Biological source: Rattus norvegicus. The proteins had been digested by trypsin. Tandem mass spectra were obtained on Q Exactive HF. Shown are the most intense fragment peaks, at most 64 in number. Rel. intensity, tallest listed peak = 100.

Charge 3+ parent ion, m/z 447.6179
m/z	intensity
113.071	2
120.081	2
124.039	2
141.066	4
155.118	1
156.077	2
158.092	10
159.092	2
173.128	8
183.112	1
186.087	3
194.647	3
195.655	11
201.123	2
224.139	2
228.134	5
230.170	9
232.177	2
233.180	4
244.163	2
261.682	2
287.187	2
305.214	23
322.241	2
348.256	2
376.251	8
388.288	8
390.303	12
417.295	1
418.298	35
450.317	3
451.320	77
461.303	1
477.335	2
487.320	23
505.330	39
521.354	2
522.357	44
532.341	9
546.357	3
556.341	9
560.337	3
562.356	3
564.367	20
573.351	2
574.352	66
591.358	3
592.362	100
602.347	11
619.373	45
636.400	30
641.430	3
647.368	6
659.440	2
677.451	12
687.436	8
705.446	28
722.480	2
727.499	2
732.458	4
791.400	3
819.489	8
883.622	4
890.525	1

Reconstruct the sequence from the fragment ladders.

The precursor at m/z 447.6179 with charge 3+ has a neutral mass of 1339.832 Da.

Start at 19.018 (water plus a proton) and follow the y series from the C-terminus:
y1 451.320: +432.302 = K(+304.21)
y2 522.357: +71.037 = A
y3 636.400: +114.043 = N
What is left from the last y ion to MH+: 704.44 = unidentified residues

b ions: N-terminus first, starting mass one proton (1.007):
b1 418.298: +417.291 = L/I with the terminal +304.21
b2 505.330: +87.032 = S
b3 592.362: +87.032 = S
b4 705.446: +113.084 = L/I
b5 819.489: +114.043 = N
b6 890.525: +71.036 = A
What is left from the last b ion to MH+ less water: 432.30 = K(+304.21)

The peptide in the match is (+304.21)-ISSLNAK(+304.21), at 1339.832 Da by calculation. Caveat: nothing in these steps tells L from I.

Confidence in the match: high
Peak identities: 158.09 int(NA-CO) | 173.13 int(SL-CO) | 183.11 int(SL-H2O) | 186.09 int(NA) | 201.12 int(SL) | 228.13 int(LN) | 261.68 y2++ | 305.21 whole tag | 390.30 a1 | 418.30 b1 | 451.32 y1 | 477.34 a2 | 487.32 b2-H2O | 505.33 b2 | 522.36 y2 | 564.37 a3 | 574.35 b3-H2O | 592.36 b3 | 619.37 y3-NH3 | 636.40 y3 | 677.45 a4 | 687.44 b4-H2O | 705.45 b4 | 732.46 y4-NH3 | 819.49 b5 | 890.53 b6